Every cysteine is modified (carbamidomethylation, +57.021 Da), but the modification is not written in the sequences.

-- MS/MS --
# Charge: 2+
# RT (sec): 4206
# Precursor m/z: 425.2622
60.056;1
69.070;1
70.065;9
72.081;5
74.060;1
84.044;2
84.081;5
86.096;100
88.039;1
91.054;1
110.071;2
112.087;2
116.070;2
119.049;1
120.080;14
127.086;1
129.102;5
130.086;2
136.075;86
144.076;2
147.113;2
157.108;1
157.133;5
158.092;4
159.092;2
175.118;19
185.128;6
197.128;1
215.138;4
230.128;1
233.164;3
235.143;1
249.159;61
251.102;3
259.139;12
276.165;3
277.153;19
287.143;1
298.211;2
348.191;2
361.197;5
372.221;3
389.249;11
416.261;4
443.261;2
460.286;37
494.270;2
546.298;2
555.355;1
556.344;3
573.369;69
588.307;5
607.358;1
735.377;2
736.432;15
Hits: {"LYLAITR": 0.99}
PTMs: none
Elemental formula: C40H68N10O10
Calculated mass: 848.5120 Da
Precursor mass error: -2.5 ppm
Bond coverage: 6 of 6
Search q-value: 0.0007
Source protein: SLC25A12_13 (MEDL_17597, A0A8S3R2V2)
Protein positions: 270-276
Organism: Mytilus edulis
Observed mass: 848.510 Da
Peak annotations:
74.060 imm. T
86.096 imm. L/I
112.087 imm. R-NH3
136.075 imm. Y
157.108 y1-H2O
157.133 internal-LA-CO
158.092 y1-NH3
175.118 y1
185.128 internal-LA
197.128 internal-IT-H2O
215.138 internal-IT
249.159 a2
259.139 y2-NH3
276.165 y2
277.153 b2
298.211 internal-LAI
348.191 internal-YLA
389.249 y3
416.261 precursor-H2O 2+
443.261 b4-H2O
460.286 y4
555.355 y5-H2O
556.344 b5-H2O
573.369 y5
736.432 y6

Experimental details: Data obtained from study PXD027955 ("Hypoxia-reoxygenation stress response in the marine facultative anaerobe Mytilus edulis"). The sample is from Mytilus edulis. Sample details: material: digestive gland mitochondria; extract: phosphoprotein enrichment; treatment: hypoxia-reoxygenation (10 min anoxia, 15 min reoxygenation). Digested with trypsin. Instrument used: Q Exactive.